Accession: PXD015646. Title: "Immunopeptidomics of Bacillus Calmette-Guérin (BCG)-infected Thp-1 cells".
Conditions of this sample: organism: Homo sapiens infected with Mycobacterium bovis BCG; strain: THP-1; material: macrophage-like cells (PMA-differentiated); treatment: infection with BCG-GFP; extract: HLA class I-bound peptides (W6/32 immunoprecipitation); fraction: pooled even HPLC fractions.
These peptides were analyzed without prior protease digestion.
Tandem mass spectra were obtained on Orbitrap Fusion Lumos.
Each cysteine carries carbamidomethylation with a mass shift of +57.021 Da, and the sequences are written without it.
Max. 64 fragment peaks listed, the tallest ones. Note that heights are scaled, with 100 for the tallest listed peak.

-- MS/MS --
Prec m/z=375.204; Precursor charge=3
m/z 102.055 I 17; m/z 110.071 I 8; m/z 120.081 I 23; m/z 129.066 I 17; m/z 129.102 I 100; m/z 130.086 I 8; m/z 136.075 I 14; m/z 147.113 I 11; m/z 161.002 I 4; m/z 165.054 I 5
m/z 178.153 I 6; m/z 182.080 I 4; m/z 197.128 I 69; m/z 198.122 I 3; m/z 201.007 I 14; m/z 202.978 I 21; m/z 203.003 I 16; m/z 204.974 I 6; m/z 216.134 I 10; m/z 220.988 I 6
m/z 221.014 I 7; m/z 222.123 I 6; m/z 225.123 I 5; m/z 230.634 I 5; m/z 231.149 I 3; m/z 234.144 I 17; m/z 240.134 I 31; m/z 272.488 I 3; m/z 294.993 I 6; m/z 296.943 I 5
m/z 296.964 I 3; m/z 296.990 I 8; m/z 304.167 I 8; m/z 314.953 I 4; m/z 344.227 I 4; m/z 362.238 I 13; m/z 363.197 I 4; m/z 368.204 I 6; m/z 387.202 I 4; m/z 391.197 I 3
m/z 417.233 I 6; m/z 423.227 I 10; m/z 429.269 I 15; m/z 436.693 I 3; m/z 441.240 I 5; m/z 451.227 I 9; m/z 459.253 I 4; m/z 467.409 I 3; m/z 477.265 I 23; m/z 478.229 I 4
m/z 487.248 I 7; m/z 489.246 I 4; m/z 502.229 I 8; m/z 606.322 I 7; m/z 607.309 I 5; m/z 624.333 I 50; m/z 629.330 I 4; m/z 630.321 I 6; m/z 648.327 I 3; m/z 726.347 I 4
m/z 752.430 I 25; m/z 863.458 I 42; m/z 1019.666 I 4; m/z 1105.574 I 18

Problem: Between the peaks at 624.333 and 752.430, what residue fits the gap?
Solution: The step is 128.097; lysine (K) has residue mass 128.095 and matches it.

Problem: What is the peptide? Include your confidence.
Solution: EIEKFDKSK (99%)

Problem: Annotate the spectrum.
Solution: 129.102 y1-H2O | 624.333 y5 | 863.458 y7-H2O | 752.430 y6 | 120.081 immonium F | 477.265 y4 | 102.055 a1 | 234.144 y2 | 362.238 y3 | 147.113 y1 | 216.134 y2-H2O | 130.086 y1-NH3 | 606.322 y5-H2O | 630.321 b5-NH3 | 368.204 y6-NH3^2 | 607.309 y5-NH3 | 225.123 b2-H2O | 441.240 y7^2 | 629.330 b5-H2O | 459.253 y4-H2O | 344.227 y3-H2O | 478.229 int FDKS | 489.246 b8^2 | 391.197 int KFD

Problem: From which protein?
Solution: Thymosin beta-4, Y-chromosomal (TMSB4Y, O14604, Homo sapiens), residues 9 to 17; it is shared, with other genes numbering 1.

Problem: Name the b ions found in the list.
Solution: b8.

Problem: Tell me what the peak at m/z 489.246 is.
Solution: The m/z 489.246 peak is b8^2, meaning the first 8 residues (EIEKFDKS), charge 2+.

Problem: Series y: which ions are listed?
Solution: y1, y2, y3, y4, y5, y6 and y7.